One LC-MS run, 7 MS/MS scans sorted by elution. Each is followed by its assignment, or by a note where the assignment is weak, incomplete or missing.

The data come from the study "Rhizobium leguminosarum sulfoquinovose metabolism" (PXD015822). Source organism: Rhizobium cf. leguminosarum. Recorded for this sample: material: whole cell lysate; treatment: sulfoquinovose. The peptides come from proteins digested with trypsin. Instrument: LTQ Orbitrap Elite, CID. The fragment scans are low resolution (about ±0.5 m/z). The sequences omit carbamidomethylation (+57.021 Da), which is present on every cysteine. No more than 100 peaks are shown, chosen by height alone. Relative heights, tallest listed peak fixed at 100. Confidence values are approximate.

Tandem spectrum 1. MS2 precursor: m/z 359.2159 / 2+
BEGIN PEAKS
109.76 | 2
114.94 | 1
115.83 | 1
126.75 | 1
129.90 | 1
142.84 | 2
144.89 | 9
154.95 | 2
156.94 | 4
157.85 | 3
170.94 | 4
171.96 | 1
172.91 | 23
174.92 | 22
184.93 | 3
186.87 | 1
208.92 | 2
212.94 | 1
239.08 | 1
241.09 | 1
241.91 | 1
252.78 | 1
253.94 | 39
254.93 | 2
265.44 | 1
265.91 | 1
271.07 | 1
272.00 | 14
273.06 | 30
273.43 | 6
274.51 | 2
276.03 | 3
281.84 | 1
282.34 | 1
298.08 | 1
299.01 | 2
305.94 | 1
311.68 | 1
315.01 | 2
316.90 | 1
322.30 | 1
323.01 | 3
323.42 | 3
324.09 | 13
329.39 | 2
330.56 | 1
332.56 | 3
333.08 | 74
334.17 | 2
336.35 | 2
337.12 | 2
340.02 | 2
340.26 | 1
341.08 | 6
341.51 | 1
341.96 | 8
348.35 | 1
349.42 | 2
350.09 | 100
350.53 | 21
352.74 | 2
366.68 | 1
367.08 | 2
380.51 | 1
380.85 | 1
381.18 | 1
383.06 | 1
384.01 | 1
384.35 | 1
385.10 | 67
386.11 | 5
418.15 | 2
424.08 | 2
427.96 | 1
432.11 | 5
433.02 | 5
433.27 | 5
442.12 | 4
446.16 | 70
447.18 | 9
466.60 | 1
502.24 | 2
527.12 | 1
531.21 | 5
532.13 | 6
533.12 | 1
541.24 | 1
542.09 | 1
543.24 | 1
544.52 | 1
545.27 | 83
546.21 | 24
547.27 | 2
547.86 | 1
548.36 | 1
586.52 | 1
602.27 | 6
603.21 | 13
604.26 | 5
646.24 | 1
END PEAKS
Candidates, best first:
#1 ATVLGTR (high)
Annotation: 174.92 y1, 276.03 y2, 333.08 y3, 446.16 y4, 545.27 y5, 273.06 y5++, 324.09 y6++, 172.91 b2, 272.00 b3, 385.10 b4, 442.12 b5, 156.94 y1-H2O, 253.94 b3-H2O, 424.08 b5-H2O, 144.89 a2, 350.09 prec-H2O++, 386.11 b4 isotope, 447.18 y4 isotope, 546.21 y5 isotope

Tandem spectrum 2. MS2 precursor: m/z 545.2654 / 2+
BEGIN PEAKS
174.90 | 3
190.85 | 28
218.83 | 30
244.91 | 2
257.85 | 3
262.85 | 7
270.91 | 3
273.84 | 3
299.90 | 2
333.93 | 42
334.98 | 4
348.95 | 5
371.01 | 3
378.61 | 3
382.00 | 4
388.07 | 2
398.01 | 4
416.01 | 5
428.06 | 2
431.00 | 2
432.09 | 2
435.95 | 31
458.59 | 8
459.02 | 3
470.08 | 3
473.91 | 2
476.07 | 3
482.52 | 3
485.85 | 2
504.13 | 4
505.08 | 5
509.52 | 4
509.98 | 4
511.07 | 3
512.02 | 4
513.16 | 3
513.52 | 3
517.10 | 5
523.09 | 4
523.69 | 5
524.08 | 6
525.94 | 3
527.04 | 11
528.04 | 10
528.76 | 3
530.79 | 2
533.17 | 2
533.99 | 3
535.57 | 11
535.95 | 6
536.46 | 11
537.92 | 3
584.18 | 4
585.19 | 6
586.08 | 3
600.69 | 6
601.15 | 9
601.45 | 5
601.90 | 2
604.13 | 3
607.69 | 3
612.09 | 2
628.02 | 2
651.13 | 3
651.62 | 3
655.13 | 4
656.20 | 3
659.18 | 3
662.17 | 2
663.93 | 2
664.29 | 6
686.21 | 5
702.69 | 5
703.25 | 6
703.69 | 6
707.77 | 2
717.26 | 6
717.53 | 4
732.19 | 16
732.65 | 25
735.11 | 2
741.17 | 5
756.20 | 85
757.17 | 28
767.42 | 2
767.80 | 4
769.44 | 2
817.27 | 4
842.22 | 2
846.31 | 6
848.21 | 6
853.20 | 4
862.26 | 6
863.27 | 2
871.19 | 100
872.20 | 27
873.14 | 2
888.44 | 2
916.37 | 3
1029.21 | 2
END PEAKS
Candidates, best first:
#1 AFDPFYTTK (high)
Annotation: 348.95 y3, 512.02 y4, 659.18 y5, 756.20 y6, 871.19 y7, 435.95 y7++, 218.83 b2, 333.93 b3, 431.00 b4, 741.17 b6, 842.22 b7, 853.20 y7-H2O, 190.85 a2, 757.17 y6 isotope, 872.20 y7 isotope

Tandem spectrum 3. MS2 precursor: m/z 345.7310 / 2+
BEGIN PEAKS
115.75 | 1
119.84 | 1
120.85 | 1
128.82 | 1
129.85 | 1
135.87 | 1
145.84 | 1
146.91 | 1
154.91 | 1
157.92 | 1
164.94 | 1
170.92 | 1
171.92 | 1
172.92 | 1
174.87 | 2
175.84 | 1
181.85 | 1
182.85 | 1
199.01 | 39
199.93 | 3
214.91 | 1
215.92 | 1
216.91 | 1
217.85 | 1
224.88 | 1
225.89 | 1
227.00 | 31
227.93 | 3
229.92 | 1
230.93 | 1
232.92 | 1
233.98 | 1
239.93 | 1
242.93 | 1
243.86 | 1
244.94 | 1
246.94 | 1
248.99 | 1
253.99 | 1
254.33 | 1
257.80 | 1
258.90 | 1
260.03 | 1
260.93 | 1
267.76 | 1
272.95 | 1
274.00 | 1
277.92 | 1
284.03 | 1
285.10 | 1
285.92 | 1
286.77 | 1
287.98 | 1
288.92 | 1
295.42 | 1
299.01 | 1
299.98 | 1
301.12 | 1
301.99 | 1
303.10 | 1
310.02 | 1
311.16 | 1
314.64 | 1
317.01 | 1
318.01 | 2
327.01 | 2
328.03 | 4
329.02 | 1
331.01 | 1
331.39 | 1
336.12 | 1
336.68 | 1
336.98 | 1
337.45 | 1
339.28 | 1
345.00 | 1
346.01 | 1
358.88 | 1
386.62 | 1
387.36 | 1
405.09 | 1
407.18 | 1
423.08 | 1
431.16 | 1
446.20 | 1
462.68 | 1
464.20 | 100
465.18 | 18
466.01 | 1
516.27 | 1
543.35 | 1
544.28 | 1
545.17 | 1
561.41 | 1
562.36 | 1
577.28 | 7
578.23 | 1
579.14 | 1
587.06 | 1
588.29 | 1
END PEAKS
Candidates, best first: unassigned

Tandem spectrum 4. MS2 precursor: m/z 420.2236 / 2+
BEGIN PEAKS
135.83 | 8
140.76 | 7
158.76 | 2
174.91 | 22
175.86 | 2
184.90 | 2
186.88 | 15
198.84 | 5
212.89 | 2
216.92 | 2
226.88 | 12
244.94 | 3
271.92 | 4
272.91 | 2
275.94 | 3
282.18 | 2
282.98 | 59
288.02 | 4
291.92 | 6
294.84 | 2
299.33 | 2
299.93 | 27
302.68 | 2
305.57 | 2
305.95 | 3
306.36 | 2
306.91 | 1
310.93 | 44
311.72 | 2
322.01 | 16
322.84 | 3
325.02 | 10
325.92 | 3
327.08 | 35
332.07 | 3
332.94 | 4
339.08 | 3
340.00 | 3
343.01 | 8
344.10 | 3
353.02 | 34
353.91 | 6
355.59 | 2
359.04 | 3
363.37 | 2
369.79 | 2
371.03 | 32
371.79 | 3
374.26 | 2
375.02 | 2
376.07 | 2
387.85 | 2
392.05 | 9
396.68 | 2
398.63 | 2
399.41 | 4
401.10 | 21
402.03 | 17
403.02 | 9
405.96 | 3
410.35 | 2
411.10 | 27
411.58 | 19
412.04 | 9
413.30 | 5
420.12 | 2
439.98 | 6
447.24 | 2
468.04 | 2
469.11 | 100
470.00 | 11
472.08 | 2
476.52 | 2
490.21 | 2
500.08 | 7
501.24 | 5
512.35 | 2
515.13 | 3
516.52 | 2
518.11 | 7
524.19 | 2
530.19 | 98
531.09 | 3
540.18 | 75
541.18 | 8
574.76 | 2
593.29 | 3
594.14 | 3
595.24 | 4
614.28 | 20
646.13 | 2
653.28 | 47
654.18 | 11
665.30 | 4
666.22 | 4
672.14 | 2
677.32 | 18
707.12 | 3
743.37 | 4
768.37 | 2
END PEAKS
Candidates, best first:
#1 ADLAFFR (high)
Annotation: 174.91 y1, 322.01 y2, 469.11 y3, 540.18 y4, 653.28 y5, 327.08 y5++, 186.88 b2, 299.93 b3, 371.03 b4, 518.11 b5, 665.30 b6, 353.02 b4-H2O, 500.08 b5-H2O, 271.92 a3, 343.01 a4, 411.10 prec-H2O++, 353.91 b4-H2O isotope, 470.00 y3 isotope, 541.18 y4 isotope, 654.18 y5 isotope

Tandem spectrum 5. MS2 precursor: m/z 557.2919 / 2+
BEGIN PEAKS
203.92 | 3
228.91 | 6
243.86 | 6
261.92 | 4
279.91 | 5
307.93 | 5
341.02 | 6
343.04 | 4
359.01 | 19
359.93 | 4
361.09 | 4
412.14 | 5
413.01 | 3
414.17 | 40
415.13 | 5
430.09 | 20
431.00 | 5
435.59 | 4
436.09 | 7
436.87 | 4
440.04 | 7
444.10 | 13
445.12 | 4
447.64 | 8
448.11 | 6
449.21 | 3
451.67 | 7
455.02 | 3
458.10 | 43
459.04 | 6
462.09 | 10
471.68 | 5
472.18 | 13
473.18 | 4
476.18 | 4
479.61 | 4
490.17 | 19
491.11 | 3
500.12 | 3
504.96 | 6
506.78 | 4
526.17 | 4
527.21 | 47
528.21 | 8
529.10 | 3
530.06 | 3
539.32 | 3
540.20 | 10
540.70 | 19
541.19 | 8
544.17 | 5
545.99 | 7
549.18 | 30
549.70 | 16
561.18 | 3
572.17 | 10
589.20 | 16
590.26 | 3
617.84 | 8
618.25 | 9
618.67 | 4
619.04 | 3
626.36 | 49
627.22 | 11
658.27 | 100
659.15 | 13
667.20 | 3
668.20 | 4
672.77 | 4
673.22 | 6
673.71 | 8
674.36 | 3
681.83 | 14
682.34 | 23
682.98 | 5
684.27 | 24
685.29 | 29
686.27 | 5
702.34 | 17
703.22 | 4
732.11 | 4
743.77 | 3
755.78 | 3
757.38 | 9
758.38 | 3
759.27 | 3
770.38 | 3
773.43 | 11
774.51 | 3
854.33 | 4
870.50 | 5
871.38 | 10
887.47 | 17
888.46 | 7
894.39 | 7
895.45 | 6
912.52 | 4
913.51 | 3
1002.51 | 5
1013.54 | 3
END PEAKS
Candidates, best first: none found

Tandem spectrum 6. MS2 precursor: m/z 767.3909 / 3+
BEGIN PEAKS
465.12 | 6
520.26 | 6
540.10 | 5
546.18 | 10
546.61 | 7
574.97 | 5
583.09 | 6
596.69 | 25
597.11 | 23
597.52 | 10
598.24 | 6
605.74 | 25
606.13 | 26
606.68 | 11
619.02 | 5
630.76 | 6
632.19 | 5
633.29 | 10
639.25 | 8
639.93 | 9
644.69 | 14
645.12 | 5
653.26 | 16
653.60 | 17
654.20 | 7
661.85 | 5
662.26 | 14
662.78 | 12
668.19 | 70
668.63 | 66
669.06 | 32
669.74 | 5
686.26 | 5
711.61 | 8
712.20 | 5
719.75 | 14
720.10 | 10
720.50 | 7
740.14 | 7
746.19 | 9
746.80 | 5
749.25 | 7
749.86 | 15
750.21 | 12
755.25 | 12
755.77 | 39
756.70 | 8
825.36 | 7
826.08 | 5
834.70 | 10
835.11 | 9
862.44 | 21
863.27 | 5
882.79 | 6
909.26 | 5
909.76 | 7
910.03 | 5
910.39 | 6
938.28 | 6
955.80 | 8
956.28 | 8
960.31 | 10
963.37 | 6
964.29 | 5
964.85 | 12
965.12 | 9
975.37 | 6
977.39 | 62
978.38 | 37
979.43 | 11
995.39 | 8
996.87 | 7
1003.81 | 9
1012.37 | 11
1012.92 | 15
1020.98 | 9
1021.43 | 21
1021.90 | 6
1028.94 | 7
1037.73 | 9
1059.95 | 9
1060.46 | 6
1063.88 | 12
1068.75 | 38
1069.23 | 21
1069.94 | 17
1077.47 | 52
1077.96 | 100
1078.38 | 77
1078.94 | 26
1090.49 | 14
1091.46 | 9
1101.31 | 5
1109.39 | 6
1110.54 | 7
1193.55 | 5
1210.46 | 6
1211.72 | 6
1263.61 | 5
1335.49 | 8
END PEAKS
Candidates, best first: no reliable match

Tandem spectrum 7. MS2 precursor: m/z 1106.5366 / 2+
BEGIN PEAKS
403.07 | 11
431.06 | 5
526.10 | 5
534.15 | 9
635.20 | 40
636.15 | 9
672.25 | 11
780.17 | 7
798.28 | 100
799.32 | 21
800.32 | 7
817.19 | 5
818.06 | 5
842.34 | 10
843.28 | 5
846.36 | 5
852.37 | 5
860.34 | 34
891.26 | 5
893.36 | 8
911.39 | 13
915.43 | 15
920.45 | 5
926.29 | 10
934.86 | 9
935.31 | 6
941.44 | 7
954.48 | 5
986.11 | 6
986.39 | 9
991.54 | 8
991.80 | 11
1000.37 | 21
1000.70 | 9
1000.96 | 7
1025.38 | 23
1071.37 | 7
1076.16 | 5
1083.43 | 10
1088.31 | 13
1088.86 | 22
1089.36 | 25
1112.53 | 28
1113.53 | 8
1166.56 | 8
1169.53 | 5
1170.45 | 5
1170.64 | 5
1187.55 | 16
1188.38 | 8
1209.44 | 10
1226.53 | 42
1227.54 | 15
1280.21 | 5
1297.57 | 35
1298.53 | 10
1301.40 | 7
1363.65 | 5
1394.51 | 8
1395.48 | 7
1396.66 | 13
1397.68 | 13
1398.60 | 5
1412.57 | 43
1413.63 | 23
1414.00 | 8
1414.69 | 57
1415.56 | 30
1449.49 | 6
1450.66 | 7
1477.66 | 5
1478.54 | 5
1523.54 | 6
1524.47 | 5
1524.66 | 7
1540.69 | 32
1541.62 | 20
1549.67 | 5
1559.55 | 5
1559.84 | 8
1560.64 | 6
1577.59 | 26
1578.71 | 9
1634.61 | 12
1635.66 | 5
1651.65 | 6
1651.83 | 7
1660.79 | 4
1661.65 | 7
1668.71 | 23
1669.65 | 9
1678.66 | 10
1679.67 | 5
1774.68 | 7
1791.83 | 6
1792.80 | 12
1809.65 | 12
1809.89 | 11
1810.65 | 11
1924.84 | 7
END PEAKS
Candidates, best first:
#1 VIMSLQQDANSNIYTMDLR (very high)
Annotation: 534.15 y4, 635.20 y5, 798.28 y6, 911.39 y7, 1025.38 y8, 1112.53 y9, 1226.53 y10, 1297.57 y11, 1412.57 y12, 1540.69 y13, 1668.71 y14, 934.86 y16++, 1000.37 y17++, 431.06 b4, 672.25 b6, 915.43 b8, 986.39 b9, 1187.55 b11, 1414.69 b13, 1577.59 b14, 1678.66 b15, 1809.89 b16, 1924.84 b17, 893.36 y7-H2O, 1209.44 y10-NH3, 1394.51 y12-H2O, 1523.54 y13-NH3, 1651.65 y14-NH3, 991.54 y17-H2O++, 1083.43 b10-NH3, 1169.53 b11-H2O, 1170.64 b11-NH3, 1396.66 b13-H2O, 1397.68 b13-NH3, 1559.84 b14-H2O, 1660.79 b15-H2O, 1661.65 b15-NH3, 1791.83 b16-H2O, 1792.80 b16-NH3, 403.07 y3 or a4, 636.15 y5 isotope, 799.32 y6 isotope, 1113.53 y9 isotope, 1188.38 b11 isotope, 1227.54 y10 isotope, 1298.53 y11 isotope, 1398.60 b13-NH3 isotope, 1413.63 y12 isotope, 1415.56 b13 isotope, 1524.47 y13-NH3 isotope, 1541.62 y13 isotope, 1578.71 b14 isotope, 1669.65 y14 isotope, 1679.67 b15 isotope